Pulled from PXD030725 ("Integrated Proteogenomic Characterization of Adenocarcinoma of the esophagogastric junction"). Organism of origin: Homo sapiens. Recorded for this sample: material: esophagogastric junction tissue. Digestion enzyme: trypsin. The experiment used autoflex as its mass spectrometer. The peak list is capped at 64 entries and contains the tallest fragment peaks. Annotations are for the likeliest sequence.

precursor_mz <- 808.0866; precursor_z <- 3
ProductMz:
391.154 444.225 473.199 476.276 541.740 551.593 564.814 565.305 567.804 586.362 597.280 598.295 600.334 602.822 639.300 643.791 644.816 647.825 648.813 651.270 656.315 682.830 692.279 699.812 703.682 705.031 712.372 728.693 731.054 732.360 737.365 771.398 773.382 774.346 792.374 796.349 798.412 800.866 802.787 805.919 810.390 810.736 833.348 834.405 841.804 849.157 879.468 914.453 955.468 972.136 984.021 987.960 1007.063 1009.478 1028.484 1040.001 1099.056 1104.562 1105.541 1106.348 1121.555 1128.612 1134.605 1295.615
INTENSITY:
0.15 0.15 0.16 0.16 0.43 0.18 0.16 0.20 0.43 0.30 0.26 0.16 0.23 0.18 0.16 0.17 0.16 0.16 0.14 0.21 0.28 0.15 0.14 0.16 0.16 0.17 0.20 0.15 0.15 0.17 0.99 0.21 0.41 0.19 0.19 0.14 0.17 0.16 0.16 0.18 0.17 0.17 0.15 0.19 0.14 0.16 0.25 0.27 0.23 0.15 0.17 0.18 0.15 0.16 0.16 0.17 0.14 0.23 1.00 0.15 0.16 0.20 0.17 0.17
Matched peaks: y10 2+ = 564.814, b10 2+ = 567.804, y5 = 586.362, b11-NH3 2+ = 639.300, y11 2+ = 644.816, b11 2+ = 647.825, y19 3+ = 737.365, y13 2+ = 773.382, y16 2+ = 914.453, y19 2+ = 1105.541, y10 = 1128.612, b10 = 1134.605
Proposed peptides:
* VLPERPGQWAC(+57.02)PAC(+57.02)TLLNALR - 90%
PTMs: carbamidomethylation on C11 and carbamidomethylation on C14 | Error: -1.2 ppm | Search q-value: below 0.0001 | From protein: Calpain-15 (CAPN15, O75808) | Precursor neutral mass: 2421.238 Da | Order taken from the database: V1-L2, P3-R5, P6-Q8, W9-A10, P12-L16, L17-R21